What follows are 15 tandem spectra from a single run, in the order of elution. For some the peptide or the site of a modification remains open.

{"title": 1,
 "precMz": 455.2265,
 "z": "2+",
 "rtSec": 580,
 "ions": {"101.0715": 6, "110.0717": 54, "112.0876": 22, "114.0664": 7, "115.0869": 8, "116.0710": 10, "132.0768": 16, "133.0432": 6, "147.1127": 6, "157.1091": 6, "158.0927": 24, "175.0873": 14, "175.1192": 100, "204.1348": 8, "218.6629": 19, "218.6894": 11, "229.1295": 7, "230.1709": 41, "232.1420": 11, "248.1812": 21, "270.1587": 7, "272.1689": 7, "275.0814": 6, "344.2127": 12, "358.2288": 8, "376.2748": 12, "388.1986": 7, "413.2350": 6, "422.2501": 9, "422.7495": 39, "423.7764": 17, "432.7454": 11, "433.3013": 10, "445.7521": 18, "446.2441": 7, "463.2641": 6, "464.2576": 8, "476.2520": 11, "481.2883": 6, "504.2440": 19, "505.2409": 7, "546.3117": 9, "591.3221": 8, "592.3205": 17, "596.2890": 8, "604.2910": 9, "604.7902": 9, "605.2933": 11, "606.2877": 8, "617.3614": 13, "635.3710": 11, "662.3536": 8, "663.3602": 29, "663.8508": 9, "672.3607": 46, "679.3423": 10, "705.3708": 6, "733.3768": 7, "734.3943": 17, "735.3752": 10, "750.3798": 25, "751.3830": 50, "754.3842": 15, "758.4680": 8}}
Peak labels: no assignments
Suggested sequence: none found

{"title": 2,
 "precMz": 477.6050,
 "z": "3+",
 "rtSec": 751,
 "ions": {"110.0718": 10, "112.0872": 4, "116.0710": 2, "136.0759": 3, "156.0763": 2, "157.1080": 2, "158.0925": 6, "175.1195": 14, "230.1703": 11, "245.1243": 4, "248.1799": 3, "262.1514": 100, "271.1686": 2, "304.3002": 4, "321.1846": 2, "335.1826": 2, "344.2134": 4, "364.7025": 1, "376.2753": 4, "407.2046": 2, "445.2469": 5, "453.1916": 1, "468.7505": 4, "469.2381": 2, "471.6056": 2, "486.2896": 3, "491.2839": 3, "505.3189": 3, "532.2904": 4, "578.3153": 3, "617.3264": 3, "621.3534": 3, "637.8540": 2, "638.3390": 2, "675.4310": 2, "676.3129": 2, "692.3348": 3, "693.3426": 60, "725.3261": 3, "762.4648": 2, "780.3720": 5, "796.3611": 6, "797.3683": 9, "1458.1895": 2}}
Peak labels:
- y(1)+, 376.2753
- y(2)+, 505.3189
- y(4)+, 675.4310
- y(5)+, 762.4648
- b(3)+, 532.2904
- b(4)++, 335.1826
- b(6)++, 407.2046
- precursor-H2O+++, 471.6056
- Imm-H, 110.0718
- cleaved tag, 230.1703
Suggested sequence: (tmt)-SQSHSGLEK(tmt)
Estimated probability: 75%
Alternative assignments: -

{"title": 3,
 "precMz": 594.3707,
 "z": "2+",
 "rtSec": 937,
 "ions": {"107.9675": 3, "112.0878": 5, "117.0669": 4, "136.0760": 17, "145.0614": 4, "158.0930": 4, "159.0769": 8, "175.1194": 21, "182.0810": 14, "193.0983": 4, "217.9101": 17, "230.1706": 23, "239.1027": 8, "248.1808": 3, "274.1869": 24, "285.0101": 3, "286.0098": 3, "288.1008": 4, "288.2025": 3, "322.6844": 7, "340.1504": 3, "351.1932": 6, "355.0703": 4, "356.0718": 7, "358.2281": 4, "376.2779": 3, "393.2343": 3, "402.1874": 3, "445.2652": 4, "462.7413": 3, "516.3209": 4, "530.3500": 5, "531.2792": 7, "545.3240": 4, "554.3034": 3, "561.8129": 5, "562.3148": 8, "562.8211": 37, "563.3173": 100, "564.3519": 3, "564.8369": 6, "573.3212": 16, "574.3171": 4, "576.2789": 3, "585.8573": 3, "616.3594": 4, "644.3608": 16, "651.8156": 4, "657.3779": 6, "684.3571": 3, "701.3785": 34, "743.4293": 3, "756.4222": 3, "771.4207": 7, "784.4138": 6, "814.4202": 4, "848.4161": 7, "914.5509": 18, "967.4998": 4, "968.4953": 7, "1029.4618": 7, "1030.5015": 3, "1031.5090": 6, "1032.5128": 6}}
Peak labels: no assignments
Suggested sequence: no peptide assigned

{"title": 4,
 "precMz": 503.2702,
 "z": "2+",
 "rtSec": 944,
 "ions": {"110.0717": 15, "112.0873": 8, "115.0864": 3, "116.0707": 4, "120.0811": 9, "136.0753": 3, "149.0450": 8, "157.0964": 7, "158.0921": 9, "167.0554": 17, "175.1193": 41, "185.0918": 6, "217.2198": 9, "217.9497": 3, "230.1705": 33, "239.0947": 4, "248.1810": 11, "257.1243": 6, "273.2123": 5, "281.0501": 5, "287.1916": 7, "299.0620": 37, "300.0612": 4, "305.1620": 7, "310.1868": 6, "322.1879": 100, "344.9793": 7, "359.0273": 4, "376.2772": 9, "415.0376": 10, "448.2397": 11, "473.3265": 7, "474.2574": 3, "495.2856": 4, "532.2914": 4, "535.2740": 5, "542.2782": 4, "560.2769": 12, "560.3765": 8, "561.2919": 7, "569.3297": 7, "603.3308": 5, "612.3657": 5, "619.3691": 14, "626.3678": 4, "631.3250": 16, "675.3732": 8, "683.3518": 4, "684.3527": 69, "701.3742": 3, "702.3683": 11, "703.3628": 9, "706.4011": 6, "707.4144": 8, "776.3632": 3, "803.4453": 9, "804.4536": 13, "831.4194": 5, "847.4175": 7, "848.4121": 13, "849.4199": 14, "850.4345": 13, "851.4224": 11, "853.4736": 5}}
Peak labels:
- y(1)+, 175.1193
- y(2)+, 322.1879
- b(1)+, 287.1916
- b(4)+, 569.3297
- b(5)+, 684.3527
- b(6)+, 831.4194
- y(1)-NH3+, 158.0921
- y(2)-NH3+, 305.1620
- Imm-R-NH3, 112.0873
- Imm-F, 120.0811
- cleaved tag, 230.1705
Suggested sequence: (tmt)-GPGQDFR
Estimated probability: 35%
Alternative assignments: -

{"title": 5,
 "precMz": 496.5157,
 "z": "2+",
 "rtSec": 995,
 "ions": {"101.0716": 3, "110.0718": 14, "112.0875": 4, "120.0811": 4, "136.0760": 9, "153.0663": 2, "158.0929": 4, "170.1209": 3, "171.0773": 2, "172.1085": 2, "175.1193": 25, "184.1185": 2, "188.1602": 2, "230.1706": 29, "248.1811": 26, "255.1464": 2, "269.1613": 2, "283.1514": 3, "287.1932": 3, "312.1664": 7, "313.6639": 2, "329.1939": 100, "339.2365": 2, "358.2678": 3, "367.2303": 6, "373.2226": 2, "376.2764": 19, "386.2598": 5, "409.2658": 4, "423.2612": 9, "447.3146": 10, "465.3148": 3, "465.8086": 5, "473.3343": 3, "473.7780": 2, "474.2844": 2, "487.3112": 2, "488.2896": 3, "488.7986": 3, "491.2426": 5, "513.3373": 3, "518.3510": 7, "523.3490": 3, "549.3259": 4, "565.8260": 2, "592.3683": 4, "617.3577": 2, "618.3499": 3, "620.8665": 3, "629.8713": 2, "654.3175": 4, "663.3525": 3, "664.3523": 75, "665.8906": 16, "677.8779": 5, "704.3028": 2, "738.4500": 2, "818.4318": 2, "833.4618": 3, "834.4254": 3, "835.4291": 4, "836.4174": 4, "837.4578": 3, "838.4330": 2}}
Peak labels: no assignments
Suggested sequence: unknown

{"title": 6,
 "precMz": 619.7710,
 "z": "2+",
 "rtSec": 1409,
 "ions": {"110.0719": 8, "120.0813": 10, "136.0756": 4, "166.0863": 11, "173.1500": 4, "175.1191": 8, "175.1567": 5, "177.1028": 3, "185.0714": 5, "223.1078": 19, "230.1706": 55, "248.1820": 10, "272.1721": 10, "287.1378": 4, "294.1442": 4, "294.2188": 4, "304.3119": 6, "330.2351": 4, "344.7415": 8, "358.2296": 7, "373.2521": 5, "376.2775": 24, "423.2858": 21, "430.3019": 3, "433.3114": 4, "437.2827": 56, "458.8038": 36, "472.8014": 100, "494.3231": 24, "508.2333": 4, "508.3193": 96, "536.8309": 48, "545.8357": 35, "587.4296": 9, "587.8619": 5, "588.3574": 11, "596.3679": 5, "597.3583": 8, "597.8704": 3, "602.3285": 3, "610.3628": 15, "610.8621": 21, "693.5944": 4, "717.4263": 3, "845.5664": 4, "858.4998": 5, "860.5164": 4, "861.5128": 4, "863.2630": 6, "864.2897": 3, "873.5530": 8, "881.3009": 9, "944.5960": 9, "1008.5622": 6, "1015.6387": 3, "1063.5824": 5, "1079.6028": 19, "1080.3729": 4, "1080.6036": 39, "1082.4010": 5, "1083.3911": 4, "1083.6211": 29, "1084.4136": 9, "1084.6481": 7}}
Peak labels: no assignments
Suggested sequence: none found

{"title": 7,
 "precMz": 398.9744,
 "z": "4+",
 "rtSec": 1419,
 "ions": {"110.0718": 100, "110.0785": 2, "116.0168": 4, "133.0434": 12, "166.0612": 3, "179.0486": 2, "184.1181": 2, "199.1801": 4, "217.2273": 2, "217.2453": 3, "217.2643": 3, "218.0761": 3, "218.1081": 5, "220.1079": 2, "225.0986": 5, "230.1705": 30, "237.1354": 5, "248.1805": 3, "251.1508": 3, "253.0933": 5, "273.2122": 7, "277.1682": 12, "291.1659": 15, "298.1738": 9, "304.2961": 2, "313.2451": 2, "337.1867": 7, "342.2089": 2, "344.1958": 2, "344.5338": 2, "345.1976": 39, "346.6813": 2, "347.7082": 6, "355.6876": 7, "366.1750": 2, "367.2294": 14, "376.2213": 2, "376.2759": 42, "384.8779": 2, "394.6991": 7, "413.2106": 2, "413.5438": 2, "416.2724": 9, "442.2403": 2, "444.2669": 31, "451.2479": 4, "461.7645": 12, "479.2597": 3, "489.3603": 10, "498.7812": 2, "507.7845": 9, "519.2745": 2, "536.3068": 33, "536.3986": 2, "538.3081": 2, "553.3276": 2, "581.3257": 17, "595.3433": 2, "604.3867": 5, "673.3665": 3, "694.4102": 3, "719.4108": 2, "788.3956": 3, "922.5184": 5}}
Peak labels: no assignments
Suggested sequence: not identified

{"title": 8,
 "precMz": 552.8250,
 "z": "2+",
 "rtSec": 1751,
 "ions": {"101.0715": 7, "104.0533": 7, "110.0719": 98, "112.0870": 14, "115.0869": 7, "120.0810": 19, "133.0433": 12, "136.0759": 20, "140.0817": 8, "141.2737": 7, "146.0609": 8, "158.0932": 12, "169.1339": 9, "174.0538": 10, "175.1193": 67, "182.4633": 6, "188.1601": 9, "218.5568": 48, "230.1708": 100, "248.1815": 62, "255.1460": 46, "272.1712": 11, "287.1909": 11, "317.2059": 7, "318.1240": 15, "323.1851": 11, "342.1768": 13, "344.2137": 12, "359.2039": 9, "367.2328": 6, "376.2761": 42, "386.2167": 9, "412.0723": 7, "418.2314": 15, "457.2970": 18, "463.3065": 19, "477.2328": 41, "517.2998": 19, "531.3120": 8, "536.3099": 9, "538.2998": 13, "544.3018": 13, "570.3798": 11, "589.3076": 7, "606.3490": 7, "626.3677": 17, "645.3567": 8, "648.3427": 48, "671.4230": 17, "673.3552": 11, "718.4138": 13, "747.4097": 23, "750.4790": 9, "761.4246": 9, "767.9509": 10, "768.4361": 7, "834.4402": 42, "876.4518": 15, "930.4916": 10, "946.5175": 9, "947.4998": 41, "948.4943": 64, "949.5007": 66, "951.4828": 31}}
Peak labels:
- y(1)+, 175.1193
- y(5)+, 648.3427
- y(6)+, 761.4246
- b(1)+, 344.2137
- b(2)+, 457.2970
- b(3)+, 570.3798
- b(4)+, 671.4230
- y(1)-NH3+, 158.0932
- y(2)-NH3+, 318.1240
- precursor-NH3++, 544.3018
- Imm-R-NH3, 112.0870
- Imm-C(cam), 133.0433
- cleaved tag, 230.1708
Suggested sequence: (tmt)-NLITVC(cam)R
Estimated probability: 40%
Alternative assignments: -
Probable second peptide in the scan: (tmt)-GMVMVSPR, charge 2, m/z 553.31; its peaks: y(2)+ 272.1712, y(3)+ 359.2039, b(2)+ 418.2314, b(3)+ 517.2998, y(5)+ 589.3076, b(5)+ 747.4097, b(6)+ 834.4402

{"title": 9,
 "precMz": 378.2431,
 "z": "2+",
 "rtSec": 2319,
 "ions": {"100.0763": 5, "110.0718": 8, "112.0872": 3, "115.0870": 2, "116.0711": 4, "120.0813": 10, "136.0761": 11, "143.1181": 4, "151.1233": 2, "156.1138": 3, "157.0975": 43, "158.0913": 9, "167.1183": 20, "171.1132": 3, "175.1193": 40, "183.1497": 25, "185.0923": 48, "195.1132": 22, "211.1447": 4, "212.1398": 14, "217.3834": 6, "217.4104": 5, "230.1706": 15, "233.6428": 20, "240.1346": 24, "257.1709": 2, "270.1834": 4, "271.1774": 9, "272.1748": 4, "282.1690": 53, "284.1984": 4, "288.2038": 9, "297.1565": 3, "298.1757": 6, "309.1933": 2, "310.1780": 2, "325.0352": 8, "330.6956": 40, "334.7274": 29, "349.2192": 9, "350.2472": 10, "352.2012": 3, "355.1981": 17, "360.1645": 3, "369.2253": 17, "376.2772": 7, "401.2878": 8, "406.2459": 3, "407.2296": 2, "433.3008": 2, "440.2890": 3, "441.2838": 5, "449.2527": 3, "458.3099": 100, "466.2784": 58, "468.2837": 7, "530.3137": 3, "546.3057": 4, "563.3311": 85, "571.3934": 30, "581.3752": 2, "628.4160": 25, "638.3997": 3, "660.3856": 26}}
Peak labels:
- y(1)+, 175.1193
- y(2)+, 288.2038
- y(3)+, 401.2878
- y(5)+, 571.3934
- b(2)+, 185.0923
- b(4)+, 355.1981
- b(5)+, 468.2837
- y(1)-NH3+, 158.0913
- y(2)-NH3+, 271.1774
- a(2)+, 157.0975
- a(5)+, 440.2890
- int(VAL), 284.1984
- Imm-R-NH3, 112.0872
Suggested sequence: (ac)-AAVALLR
Estimated probability: 50%
Alternative assignments: -

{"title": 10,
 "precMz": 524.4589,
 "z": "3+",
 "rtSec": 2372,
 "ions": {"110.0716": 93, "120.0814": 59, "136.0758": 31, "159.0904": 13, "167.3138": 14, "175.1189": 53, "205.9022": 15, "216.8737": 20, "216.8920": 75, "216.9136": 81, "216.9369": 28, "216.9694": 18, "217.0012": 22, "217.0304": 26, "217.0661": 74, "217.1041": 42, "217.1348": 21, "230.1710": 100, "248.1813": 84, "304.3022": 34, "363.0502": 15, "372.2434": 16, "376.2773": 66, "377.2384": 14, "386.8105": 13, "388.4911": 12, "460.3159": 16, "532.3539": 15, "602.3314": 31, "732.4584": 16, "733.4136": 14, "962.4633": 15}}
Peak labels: no assignments
Suggested sequence: no reliable match

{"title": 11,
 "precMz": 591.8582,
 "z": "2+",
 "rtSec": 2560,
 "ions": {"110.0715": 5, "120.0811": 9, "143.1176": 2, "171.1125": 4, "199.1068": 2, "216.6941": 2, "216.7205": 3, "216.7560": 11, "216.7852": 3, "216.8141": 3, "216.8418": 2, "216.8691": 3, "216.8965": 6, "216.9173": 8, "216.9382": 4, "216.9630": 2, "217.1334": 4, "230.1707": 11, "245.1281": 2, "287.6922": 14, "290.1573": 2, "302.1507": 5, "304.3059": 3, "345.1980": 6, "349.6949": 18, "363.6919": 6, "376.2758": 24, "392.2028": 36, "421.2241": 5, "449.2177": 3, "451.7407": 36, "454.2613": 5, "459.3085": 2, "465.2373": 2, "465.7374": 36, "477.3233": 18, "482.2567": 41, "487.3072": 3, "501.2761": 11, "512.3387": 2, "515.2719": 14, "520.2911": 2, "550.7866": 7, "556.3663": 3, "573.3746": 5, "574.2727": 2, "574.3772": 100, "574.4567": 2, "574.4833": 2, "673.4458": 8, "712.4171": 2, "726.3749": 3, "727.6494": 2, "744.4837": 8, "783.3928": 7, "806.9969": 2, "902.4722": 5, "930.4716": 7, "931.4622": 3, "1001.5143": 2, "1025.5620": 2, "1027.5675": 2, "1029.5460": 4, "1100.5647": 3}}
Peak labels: no assignments
Suggested sequence: unknown
Seems to contain ions of: (tmt)-DHPFGFVAVPTK(tmt), charge 3, m/z 591.68; its peaks: y(1)+ 376.2758, y(2)+ 477.3233, b(2)+ 482.2567, y(3)+ 574.3772, y(4)+ 673.4458, b(4)+ 726.3749, y(5)+ 744.4837, b(6)+ 930.4716

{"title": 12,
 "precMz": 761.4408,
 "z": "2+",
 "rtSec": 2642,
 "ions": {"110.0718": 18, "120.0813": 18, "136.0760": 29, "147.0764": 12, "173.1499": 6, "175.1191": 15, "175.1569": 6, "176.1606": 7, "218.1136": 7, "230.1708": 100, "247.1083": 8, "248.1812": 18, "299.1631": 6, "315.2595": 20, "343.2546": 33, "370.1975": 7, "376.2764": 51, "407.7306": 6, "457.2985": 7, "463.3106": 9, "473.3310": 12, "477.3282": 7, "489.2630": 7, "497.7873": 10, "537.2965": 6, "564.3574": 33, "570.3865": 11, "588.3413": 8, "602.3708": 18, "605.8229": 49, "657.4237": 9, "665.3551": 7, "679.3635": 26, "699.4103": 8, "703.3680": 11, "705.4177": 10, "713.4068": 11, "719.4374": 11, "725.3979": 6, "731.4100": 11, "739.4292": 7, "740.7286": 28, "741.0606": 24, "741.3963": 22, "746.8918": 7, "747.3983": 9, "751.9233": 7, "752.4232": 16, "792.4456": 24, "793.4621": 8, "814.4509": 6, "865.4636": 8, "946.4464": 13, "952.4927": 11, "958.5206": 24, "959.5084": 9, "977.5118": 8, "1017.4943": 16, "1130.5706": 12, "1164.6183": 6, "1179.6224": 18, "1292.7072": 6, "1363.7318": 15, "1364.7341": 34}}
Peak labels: no assignments
Suggested sequence: none found

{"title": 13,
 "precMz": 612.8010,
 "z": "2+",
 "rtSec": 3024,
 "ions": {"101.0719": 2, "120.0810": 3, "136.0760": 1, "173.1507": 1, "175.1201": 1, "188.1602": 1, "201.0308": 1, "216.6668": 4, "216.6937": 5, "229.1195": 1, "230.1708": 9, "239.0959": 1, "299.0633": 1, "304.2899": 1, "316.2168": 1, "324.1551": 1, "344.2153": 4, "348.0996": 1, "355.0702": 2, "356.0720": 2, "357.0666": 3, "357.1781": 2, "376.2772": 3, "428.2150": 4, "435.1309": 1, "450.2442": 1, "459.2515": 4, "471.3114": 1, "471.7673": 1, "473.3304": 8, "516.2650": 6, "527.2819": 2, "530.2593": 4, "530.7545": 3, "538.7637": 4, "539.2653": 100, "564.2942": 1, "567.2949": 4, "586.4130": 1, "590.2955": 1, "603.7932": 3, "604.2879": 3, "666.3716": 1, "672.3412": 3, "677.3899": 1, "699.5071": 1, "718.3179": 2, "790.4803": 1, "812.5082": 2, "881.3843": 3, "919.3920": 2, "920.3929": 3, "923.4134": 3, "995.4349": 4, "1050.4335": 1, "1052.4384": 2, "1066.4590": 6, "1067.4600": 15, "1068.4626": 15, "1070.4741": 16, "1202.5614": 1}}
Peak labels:
- y(1)+, 175.1201
- y(8)+, 604.2879
- y(10)+, 718.3179
- y(11)+, 881.3843
- b(2)+, 344.2153
- b(4)+, 564.2942
- y(12)-H2O+, 920.3929
- a(2)+, 316.2168
- precursor-H2O++, 603.7932
- Imm-Y, 136.0760
- cleaved tag, 230.1708
Suggested sequence: (tmt)-GGYGGGGSGGGGR
Estimated probability: 65%
Alternative assignments: -

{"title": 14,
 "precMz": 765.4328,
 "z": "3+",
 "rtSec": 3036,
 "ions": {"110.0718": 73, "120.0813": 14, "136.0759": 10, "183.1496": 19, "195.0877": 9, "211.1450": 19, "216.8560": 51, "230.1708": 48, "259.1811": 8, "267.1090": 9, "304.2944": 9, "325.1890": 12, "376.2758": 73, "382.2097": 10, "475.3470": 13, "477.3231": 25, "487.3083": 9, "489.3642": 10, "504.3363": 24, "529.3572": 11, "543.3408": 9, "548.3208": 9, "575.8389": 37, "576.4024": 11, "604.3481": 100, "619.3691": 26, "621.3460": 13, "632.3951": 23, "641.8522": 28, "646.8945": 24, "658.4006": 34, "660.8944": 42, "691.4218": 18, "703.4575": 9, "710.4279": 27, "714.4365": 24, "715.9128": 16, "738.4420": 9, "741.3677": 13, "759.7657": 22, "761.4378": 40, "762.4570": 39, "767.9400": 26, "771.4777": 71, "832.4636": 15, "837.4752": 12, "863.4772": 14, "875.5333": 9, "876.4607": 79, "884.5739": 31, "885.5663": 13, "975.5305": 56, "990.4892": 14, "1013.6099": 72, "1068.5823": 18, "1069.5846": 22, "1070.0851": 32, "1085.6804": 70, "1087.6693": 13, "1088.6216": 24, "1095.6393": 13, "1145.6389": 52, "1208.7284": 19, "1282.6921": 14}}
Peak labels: no assignments
Suggested sequence: unidentified
Seems to contain ions of: (tmt)-SLVEIIEHGLVDEQQK(tmt), charge 3, m/z 765.77; its peaks: y(1)+ 376.2758, y(2)+ 504.3363, b(3)+ 529.3572, y(3)+ 632.3951, b(4)+ 658.4006, y(4)+ 761.4378, b(5)+ 771.4777, y(5)+ 876.4607, y(6)+ 975.5305, b(7)+ 1013.6099, y(7)+ 1088.6216, y(8)+ 1145.6389, y(9)+ 1282.6921

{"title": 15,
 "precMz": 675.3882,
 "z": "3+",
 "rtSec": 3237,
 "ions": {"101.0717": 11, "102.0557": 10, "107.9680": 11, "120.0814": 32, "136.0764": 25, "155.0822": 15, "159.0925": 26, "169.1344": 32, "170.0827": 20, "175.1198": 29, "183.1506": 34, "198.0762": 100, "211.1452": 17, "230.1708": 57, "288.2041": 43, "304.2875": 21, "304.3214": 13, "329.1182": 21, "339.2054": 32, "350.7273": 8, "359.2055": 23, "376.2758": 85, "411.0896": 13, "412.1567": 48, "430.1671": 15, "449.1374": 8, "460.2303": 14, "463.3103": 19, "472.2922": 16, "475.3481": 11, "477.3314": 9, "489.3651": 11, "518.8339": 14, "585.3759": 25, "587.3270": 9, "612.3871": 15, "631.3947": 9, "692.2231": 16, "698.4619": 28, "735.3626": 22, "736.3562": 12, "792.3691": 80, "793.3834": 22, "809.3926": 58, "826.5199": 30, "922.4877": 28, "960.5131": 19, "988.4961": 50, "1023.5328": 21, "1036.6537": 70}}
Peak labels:
- y(1)+, 175.1198
- y(3)+, 359.2055
- y(4)+, 472.2922
- y(5)+, 585.3759
- y(6)+, 698.4619
- y(7)+, 826.5199
- y(9)+, 1036.6537
- y(9)++, 518.8339
- b(2)+, 460.2303
- b(4)+, 735.3626
- b(5)+, 792.3691
- b(7)+, 988.4961
- int(PLQ), 339.2054
- Imm-Q, 101.0717
- Imm-F, 120.0814
- cleaved tag, 230.1708
Suggested sequence: (tmt)-DDFQGPVPLQLLLSPR
Estimated probability: 99%
Alternative assignments: -
Mods: a TMT 6/10/11-plex tag on the N-terminus
Error: +6.0 ppm

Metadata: Organism(s): Rattus norvegicus. Adenohypophysis lysed in 8 M urea, reduced, alkylated, trypsin digested, TMT labelled, high-pH reverse-phase fractionated, IMAC phosphopeptide enrichment; EASY-nLC 1200 nanoLC coupled to Q Exactive HF-X, DDA, MaxQuant. Experimental condition: material: adenohypophysis; multiplexed conditions: negative control and GnRH (gonadorelin) treated. Proteolysis was carried out with trypsin. MS2 fragmentation method: HCD.